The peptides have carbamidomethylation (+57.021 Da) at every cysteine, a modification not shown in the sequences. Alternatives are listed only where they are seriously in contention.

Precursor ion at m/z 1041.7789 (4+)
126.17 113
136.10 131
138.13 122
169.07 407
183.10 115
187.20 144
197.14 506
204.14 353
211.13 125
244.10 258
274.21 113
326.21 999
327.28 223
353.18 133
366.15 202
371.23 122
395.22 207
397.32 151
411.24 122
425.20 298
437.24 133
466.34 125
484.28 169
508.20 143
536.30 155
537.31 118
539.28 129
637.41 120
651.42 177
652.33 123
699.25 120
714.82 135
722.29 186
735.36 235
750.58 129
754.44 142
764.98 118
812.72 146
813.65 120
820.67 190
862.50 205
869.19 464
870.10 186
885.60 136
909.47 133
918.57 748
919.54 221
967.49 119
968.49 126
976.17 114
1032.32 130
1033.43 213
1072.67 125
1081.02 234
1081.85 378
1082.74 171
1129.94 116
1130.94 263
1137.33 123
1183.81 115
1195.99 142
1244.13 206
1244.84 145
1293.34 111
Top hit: no confident match
Observed mass: 4163.086 Da

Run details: The sample material stems from Homo sapiens. Data acquired on Orbitrap Fusion Lumos. The fragment scans are low resolution (about ±0.5 m/z).